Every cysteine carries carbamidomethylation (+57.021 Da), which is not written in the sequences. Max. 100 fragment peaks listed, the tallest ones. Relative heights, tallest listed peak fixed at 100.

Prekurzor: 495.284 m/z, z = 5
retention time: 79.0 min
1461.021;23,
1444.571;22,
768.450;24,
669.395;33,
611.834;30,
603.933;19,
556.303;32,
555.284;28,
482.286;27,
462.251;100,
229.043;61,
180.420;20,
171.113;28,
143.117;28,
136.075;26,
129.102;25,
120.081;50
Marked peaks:
  482.286 y4
  462.251 y8++
  555.284 y10++ +AD
  611.834 y11++ +I
  556.303 b5
  669.395 b6 +I
  768.450 b7 +V
  171.113 y2-H2O
Top hit: KINEAIVAVQAIIADPKTDHRLG
Est. probability: 0.90
Taxon: Homo sapiens; Precursor neutral mass: 2471.384 Da; Residues whose order the peaks leave open: K1-A5, A8-I12, A14-D15, P16-D19, H20-G23

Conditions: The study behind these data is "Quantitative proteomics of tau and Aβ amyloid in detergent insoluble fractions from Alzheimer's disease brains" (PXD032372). The origin of the sample is Homo sapiens. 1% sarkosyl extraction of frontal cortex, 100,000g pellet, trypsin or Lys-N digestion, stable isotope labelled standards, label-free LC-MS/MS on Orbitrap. The sample: material: frontal cortex; clinical group: Alzheimer's disease. The sample was digested using Lys-N. Data were collected with HCD fragmentation on Orbitrap Eclipse.